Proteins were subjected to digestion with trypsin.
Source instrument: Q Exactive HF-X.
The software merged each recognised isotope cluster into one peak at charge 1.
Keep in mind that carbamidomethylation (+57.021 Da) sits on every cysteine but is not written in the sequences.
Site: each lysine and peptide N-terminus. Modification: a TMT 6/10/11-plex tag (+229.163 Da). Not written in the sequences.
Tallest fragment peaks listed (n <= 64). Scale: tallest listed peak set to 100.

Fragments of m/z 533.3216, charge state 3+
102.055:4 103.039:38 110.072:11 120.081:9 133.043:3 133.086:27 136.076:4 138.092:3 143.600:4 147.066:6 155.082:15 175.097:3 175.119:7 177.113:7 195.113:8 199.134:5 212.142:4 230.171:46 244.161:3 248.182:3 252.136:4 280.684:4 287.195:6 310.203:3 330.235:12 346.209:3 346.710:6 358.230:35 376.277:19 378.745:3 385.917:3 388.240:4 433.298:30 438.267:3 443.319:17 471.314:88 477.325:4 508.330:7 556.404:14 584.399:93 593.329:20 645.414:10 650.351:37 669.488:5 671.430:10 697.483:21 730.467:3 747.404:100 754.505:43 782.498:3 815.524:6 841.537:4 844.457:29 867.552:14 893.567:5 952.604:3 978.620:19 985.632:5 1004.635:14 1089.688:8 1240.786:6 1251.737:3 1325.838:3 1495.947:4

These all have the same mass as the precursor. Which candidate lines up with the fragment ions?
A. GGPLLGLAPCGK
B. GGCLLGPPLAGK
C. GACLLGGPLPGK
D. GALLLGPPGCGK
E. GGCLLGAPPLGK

Answer: D
The b and y ion matches total 4 for A, 3 for B, 4 for C, 12 for D and 3 for E.

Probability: 99%
Assigned peaks: 133.043 immonium C(cam); 155.082 int(GP); 195.113 int(PP); 230.171 tag ion; 252.136 int(GPP); 287.195 b1; 330.235 a2; 358.230 b2; 376.277 y1; 433.298 y2; 443.319 a3; 471.314 b3; 556.404 a4; 584.399 b4; 593.329 y3; 650.351 y4; 669.488 a5; 697.483 b5; 747.404 y5; 754.505 b6; 844.457 y6